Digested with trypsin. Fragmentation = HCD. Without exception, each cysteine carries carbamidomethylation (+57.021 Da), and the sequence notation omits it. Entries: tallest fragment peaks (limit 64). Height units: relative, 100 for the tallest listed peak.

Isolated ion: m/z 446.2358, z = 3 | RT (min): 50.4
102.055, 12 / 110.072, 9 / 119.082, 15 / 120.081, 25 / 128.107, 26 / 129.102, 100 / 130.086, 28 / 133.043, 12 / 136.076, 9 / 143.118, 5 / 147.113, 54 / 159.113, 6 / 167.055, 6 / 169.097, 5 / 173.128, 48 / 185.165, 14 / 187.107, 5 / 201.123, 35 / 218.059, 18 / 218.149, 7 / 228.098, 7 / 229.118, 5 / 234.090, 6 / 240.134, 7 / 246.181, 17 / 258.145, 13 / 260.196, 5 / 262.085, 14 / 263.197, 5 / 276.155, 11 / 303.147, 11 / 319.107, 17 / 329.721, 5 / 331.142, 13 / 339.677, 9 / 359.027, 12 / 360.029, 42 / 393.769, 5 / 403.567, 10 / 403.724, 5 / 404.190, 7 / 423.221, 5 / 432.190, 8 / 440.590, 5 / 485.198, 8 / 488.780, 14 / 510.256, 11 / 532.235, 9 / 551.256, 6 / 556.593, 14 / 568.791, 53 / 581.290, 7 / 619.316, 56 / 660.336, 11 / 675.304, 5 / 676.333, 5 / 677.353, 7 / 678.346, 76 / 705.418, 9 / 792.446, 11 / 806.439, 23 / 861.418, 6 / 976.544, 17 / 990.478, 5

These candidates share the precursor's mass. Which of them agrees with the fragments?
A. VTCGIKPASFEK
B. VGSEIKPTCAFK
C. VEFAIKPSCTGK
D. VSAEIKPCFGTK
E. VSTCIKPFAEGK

The peptide is VTCGIKPASFEK (A). Compare the matched b and y ions: 14 for A, 2 for B, 3 for C, 4 for D and 3 for E.

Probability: 99%
Assigned peaks:
102.055 E immonium
120.081 F immonium
129.102 y1-H2O
130.086 y1-NH3
133.043 C(cam) immonium
147.113 y1
169.097 internal PA
173.128 a2
201.123 b2
218.059 internal CG
234.090 internal TC-CO
258.145 y2-H2O
262.085 internal TC
276.155 y2
319.107 internal TCG
331.142 internal CGI
339.677 y6²⁺
403.724 y7²⁺
423.221 y3
432.190 internal TCGI
488.780 y9²⁺
510.256 y4
568.791 y10²⁺
581.290 y5
619.316 y11²⁺
660.336 y6-H2O
678.346 y6
806.439 y7
976.544 y9